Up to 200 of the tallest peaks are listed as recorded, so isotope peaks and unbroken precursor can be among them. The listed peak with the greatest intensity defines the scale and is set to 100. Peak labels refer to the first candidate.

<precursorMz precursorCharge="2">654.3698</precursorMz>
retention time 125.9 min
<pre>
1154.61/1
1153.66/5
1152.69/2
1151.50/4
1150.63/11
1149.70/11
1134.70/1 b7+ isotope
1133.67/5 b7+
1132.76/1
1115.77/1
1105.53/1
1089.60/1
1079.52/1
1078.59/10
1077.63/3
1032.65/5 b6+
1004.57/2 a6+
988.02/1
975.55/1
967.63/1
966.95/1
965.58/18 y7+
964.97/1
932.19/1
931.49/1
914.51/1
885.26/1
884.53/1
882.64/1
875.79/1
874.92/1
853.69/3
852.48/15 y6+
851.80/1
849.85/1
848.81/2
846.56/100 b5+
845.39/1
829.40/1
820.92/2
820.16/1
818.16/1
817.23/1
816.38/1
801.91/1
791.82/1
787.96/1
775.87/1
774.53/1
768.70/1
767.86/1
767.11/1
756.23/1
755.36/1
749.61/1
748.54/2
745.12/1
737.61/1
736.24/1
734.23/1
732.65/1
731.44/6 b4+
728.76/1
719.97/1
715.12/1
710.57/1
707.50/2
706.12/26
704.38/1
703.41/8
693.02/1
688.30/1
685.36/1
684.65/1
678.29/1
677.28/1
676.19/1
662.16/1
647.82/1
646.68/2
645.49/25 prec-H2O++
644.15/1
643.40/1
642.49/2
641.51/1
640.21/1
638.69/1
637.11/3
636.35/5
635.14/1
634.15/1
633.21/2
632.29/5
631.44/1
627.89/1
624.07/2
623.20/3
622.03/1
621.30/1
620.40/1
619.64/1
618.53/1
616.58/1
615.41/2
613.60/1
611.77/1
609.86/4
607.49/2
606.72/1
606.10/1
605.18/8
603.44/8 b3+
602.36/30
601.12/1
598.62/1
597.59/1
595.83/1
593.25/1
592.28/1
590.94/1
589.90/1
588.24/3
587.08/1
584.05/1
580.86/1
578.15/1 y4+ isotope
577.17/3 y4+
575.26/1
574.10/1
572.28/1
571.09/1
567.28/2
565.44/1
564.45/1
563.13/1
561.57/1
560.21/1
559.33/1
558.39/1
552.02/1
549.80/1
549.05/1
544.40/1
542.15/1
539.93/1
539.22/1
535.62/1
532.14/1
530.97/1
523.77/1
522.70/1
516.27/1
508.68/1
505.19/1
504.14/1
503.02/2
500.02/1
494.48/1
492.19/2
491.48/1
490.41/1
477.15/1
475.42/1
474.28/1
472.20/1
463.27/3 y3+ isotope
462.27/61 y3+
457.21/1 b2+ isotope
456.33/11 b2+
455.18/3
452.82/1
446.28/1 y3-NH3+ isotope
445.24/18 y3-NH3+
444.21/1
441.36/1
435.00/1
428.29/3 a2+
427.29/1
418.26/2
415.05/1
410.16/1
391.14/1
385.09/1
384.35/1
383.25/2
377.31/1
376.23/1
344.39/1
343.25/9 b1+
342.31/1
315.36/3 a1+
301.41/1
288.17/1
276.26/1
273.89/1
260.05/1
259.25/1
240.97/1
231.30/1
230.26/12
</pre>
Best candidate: (tmt)-LLFQDWTR
Assignment confidence: 0.99
Elemental formula: C59[13C]4H95N14[15N]O15
Precursor mass error: +1.1 ppm
Share of listed intensity explained: 51%
Bond coverage: 7 of 7
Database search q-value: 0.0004
Protein match: Uncharacterized protein (PAPYR_1803, A0ABQ8URB5)
Residues: 906-913
Neutral mass: 1306.725 Da
Order not shown by the fragments: none

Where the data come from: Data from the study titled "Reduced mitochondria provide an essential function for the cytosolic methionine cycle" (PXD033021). Biological source: Paratrimastix pyriformis. Proteolysis was carried out with trypsin. The spectra come from Orbitrap Fusion, and fragmentation was by CID. Low-resolution MS/MS; allow 0.5 m/z on fragment masses.